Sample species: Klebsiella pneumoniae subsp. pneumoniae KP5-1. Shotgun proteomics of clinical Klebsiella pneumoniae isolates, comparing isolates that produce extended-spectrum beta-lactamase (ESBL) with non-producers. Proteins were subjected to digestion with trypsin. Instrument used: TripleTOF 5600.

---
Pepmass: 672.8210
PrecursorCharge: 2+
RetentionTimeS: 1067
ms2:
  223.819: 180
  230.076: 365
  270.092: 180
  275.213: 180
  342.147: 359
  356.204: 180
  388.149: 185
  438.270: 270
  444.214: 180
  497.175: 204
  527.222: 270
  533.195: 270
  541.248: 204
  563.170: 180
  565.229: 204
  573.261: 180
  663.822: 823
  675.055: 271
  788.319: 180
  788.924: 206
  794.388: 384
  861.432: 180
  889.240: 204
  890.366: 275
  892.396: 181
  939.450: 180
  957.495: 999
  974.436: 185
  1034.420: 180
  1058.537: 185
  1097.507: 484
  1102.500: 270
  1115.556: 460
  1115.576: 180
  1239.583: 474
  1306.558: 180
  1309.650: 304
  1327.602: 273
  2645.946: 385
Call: DNGTYNEIYKK
Confidence in the match: near certain
Other candidates: n/a
Formula: C59H89N15O21
Error: -6.2 ppm
Explained intensity: 34%
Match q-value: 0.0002
Observed mass: 1343.627 Da
Order not shown by the fragments: D1-N2, Y5-I8
Identified fragments: y2 (275.213), y3 (438.270), y7 (957.495), y8 (1058.537), y9 (1115.576), b2 (230.076), b4 (388.149), b5-H2O (533.195), b8-NH3 (890.366), parent-H2O++ (663.822)